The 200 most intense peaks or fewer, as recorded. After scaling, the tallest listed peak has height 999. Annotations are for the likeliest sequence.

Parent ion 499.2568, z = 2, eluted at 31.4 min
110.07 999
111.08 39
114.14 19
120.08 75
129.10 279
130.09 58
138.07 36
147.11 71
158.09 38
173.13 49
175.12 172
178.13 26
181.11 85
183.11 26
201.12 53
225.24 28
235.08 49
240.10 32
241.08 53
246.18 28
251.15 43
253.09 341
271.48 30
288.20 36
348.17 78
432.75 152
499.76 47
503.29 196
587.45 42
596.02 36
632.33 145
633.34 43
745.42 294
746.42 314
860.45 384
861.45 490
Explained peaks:
ion	m/z
y1 +R	175.12
y2 +I	288.20
y4 +QS	503.29
y5 +E	632.33
y6 +L	745.42
y7 +D	860.45
b2 +HD	253.09
y1-NH3	158.09
b2-H2O	235.08
b3-H2O	348.17
int. SI-CO	173.13
int. SI-H2O	183.11
int. SI	201.12
imm H	110.07
imm H+i	111.08
y5+i	633.34
Peptide: HDLEQSIR
Certainty: high
Modifications: none
Chemical formula: C41H68N14O15
Calculated monoisotopic mass: 996.4989 Da
Precursor error: +0.2 ppm
Share of listed intensity explained: 60%
Backbone bonds with an ion: 6 of 7
Protein: Protein kinase C and casein kinase substrate in neurons protein 2 (PACSIN2, Q9UNF0)
Position in protein: 268-275
Species: Homo sapiens
Precursor neutral mass: 996.499 Da

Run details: The sample under study is from Homo sapiens. Which fragmentation method? HCD.